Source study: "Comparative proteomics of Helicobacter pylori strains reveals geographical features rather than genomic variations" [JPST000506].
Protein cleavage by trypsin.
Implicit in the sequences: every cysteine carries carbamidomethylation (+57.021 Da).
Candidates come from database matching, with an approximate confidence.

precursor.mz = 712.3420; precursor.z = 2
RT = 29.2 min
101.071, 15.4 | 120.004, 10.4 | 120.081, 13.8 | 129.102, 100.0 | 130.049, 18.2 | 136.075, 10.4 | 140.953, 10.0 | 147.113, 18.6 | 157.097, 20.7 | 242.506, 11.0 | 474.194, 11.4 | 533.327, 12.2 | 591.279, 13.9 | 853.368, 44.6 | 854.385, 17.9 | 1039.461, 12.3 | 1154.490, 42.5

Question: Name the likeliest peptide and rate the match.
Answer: {"GVIDSVDFNDNTK": "firm"}

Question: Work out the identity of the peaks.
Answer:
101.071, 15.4 ? | 120.004, 10.4 ? | 120.081, 13.8 Imm-F | 129.102, 100.0 a2 | 130.049, 18.2 ? | 136.075, 10.4 ? | 140.953, 10.0 ? | 147.113, 18.6 y1 | 157.097, 20.7 b2 | 242.506, 11.0 ? | 474.194, 11.4 ? | 533.327, 12.2 ? | 591.279, 13.9 y5 | 853.368, 44.6 y7 | 854.385, 17.9 ? | 1039.461, 12.3 y9 | 1154.490, 42.5 y10

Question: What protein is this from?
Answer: site-specific DNA-methyltransferase (adenine-specific) (BIZ48_02100, A0A1Q9JAI3, Helicobacter pylori), residues 96 to 108 (not unique: other genes encoding it, 22).

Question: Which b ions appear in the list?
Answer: b2.

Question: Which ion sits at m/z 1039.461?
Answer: m/z 1039.461 corresponds to y9, i.e. the last 9 residues (SVDFNDNTK), charge 1+.